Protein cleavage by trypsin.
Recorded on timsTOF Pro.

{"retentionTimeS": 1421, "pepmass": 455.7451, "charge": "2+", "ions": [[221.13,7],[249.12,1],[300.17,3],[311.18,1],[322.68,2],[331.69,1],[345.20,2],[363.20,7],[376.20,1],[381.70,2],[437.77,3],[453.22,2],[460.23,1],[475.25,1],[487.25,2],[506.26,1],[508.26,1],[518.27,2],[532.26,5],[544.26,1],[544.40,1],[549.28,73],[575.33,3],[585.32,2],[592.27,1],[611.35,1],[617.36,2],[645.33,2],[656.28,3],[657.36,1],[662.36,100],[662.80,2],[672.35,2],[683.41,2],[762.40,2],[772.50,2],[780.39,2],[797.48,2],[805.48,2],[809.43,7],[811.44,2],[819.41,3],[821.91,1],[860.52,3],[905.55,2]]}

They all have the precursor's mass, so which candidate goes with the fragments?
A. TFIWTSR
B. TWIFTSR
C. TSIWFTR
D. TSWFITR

(A)
The b and y ion matches total 6 for A, 2 for B, 1 for C and 1 for D.

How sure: 95%
Annotation:
249.12 b2
300.17 internal IW
322.68 y5-H2O 2+
331.69 y5 2+
363.20 y3
532.26 y4-NH3
549.28 y4
645.33 y5-NH3
662.36 y5
809.43 y6